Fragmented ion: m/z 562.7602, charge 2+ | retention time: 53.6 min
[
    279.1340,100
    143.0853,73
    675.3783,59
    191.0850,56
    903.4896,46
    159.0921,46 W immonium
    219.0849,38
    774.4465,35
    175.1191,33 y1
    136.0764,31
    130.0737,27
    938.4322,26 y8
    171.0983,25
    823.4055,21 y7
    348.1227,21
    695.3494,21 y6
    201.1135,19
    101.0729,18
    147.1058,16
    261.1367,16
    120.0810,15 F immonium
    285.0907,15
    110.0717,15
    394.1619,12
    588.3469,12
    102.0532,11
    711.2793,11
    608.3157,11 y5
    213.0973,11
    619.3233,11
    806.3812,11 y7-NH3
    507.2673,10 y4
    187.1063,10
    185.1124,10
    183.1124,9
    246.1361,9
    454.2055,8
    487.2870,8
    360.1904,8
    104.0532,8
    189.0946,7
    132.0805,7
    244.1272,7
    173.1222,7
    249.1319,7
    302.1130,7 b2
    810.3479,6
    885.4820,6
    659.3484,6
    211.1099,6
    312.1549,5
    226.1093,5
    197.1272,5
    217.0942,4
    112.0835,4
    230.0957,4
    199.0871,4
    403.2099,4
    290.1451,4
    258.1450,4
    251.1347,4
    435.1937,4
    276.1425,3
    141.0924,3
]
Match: WDQSTFQGR
Estimated probability: 99%
Other candidates: n/a
Modified residues: none | Calculated mass: 1123.5047 Da | Error: +1.0 ppm | Share of listed intensity explained: 19% | Bond coverage: 6 of 8 | Protein match: Sidoreflexin (SFXN3, A0A8V0Z3V5) | Residues: 16-24 | Protein's organism: Gallus gallus | Neutral mass: 1123.506 Da

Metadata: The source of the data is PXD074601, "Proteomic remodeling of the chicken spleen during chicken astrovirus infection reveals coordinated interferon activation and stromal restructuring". Sample origin: Gallus gallus. The sample: strain: specific-pathogen-free White Leghorn; material: spleen; time: 4 days post-infection. Proteins were digested with trypsin. Data were collected on Q Exactive.